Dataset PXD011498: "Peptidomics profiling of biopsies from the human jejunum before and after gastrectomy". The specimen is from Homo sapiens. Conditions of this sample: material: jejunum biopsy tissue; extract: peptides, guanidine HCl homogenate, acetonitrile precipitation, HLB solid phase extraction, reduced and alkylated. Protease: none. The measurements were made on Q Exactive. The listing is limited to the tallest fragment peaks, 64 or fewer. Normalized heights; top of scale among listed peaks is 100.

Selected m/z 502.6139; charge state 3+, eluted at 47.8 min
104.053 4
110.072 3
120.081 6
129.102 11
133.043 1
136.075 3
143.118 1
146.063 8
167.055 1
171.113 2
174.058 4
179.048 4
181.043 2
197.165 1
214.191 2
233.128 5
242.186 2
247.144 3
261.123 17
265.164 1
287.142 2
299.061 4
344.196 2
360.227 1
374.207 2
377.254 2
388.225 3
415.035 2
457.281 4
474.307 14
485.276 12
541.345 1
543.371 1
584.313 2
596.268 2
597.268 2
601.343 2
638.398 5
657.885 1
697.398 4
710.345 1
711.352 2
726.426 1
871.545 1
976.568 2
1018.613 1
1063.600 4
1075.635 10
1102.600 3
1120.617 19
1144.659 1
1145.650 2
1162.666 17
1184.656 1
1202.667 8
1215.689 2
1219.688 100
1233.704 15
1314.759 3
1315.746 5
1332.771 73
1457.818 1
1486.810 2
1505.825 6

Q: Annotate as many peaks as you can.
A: 543.371 = y4, 871.545 = y7 +KAE, 1018.613 = y8 +F, 1075.635 = y9 +G, 1162.666 = y10 +S, 388.225 = y10^3, 1219.688 = y11 +G, 1332.771 = y12 +L, 174.058 = b1 +[Acetyl]-M, 287.142 = b2 +L, 726.426 = y6-NH3, 1144.659 = y10-H2O, 1145.650 = y10-NH3, 1202.667 = y11-NH3, 601.343 = y11-H2O^2, 1314.759 = y12-H2O, 1315.746 = y12-NH3, 657.885 = y12-H2O^2, 146.063 = a1, 1505.825 = prec, 143.118 = internal LG-CO, 171.113 = internal LG, 104.053 = imm. M, 120.081 = imm. F

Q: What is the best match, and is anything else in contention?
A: [Acetyl]-MLGSGFKAERLRV, probability 99%